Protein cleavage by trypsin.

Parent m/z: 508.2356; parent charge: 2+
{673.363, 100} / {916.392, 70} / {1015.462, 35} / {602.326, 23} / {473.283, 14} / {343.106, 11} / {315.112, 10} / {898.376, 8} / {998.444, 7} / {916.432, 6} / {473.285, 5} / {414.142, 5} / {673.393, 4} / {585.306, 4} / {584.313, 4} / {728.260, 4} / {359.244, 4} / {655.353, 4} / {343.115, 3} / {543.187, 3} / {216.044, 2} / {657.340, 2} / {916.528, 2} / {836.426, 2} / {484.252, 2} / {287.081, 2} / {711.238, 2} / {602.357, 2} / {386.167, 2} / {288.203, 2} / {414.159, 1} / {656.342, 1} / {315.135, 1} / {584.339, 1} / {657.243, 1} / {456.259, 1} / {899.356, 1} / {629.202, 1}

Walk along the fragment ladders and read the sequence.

The precursor, m/z 508.2356 with charge state 2+, has neutral mass 1014.457 Da.

The y ions, taken from the C-terminus, build up from water plus a proton (19.018):
y2 288.203: +269.185 = perhaps L/I + R (order unknown)
y3 359.244: +71.041 = A
y4 473.283: +114.039 = N
y5 602.326: +129.043 = E
y6 673.363: +71.037 = A
y7 916.392: +243.029 = Y(+79.97)
From the final y ion to the full peptide (MH+): 99.07 = V

b series, reading in from the N-terminus, initial value a proton (1.007):
b 343.106: +342.099 = a gap that this step does not resolve
b 414.142: +71.036 = A
b 543.187: +129.045 = E
b 728.260: +185.073 = perhaps A + N, or G + Q (order unknown)
End of the b ladder to MH+ - H2O: 269.19 = perhaps L/I + R (order unknown)

That gives VY[+79.9663]AENA(269.185 Da); these steps do not settle the rest.

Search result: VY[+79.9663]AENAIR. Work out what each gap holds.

269.185 = IR (calculated 269.185)
Whole peptide: calculated 1014.454 Da, measured 1014.457.

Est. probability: 0.99
Peak annotations: 673.36 = y6 | 916.39 = y7 | 1015.46 = precursor | 602.33 = y5 | 473.28 = y4 | 343.11 = b2 | 315.11 = a2 | 898.38 = y7-H2O | 414.14 = b3 | 584.31 = y5-H2O | 728.26 = b6 | 359.24 = y3 | 655.35 = y6-H2O | 543.19 = b4 | 216.04 = imm. Y(ph) | 711.24 = b6-NH3 | 386.17 = int AENA | 288.20 = y2 | 656.34 = y6-NH3 | 456.26 = y4-NH3